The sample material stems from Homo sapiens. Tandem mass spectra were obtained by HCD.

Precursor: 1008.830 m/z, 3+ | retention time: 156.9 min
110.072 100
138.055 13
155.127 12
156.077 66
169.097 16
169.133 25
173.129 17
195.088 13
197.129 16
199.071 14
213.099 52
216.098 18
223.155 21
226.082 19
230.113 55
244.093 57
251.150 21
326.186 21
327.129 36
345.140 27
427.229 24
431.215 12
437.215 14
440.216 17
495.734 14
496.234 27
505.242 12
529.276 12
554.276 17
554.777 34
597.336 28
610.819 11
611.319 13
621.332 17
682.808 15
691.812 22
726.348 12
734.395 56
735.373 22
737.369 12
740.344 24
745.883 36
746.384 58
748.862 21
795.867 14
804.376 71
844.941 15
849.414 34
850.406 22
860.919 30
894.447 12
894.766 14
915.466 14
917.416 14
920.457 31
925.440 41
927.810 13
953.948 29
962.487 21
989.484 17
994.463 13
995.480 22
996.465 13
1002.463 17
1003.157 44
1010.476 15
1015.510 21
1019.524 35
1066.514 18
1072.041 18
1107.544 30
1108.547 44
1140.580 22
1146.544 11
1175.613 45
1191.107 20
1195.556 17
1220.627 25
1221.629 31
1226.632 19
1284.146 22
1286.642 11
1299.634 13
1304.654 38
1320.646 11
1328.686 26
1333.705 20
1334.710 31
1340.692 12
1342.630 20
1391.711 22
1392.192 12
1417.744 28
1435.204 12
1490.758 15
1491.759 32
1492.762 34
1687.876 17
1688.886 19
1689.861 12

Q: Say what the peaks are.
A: 156.077 y1 | 213.099 y2 | 326.186 y3 | 427.229 y4 | 597.336 y6 | 734.395 y7 | 849.414 y8 | 920.457 y9 | 1019.524 y10 | 1175.613 y12 | 1304.654 y13 | 1417.744 y14 | 915.466 y17++ | 1015.510 y19++ | 1072.041 y20++ | 1140.580 y21++ | 1191.107 y22++ | 1226.632 y23++ | 1284.146 y24++ | 1340.692 y25++ | 927.810 y26+++ | 244.093 b2 | 345.140 b3 | 995.480 b9 | 1066.514 b10 | 1195.556 b11 | 1342.630 b12 | 740.344 b13++ | 804.376 b14++ | 860.919 b15++ | 925.440 b16++ | 953.948 b17++ | 1299.634 b24++ | 1435.204 b27++ | 195.088 y2-H2O | 1286.642 y13-H2O | 226.082 b2-H2O | 327.129 b3-H2O | 440.216 b4-H2O | 795.867 b14-NH3++ | 994.463 b18-H2O++ | 216.098 a2 | 1003.157 precursor-NH3+++ | 223.155 internal HL-CO | 251.150 internal HL | 110.072 imm. H

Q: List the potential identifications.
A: NETLDATHLAEFHQIEGVVADHGLTLGH
Estimated probability: 99%